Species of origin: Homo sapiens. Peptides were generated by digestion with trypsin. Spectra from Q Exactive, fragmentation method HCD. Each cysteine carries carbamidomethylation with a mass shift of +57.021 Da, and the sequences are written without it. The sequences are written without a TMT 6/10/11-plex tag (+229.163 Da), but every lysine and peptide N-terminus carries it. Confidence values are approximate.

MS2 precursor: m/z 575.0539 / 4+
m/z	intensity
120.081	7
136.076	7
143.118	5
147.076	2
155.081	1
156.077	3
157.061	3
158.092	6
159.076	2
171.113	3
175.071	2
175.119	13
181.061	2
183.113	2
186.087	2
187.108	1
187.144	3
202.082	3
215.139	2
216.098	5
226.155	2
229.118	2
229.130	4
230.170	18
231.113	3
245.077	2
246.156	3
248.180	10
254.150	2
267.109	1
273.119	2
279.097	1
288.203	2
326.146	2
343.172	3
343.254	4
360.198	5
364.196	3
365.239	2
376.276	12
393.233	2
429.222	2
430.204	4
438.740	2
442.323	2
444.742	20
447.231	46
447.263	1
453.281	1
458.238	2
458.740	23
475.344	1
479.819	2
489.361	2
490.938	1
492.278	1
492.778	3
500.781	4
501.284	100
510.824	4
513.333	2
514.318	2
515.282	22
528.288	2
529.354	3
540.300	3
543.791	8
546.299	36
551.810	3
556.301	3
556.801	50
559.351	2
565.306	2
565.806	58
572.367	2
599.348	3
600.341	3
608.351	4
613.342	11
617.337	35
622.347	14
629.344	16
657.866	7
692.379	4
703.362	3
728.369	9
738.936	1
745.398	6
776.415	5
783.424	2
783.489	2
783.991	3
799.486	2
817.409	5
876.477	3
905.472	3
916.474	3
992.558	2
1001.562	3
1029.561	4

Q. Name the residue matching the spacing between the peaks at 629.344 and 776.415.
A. Observed 147.071, residue mass 147.068, matched to phenylalanine (F).

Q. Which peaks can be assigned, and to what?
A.
* 447.231 = y4
* 546.299 = y5
* 617.337 = y6
* 230.170 = tag ion
* 629.344 = b4
* 175.119 = y1
* 728.369 = y7-NH3
* 120.081 = imm. F
* 745.398 = y7
* 158.092 = y1-NH3
* 360.198 = y3
* 776.415 = b5
* 229.130 = y2-NH3
* 430.204 = y4-NH3
* 343.254 = b1
* 1029.561 = b8-CH4SO
* 343.172 = y3-NH3
* 916.474 = b7-CH4SO
* 246.156 = y2
* 364.196 = y7-H2O^2
* 273.119 = internal SNA
* 514.318 = b3
* 528.288 = y5-H2O
* 429.222 = y4-H2O

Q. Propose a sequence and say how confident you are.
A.
* LGNDFM[Oxidation]GITLASSQAVSNAR, high

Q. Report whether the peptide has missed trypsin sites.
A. Missed cleavages: none.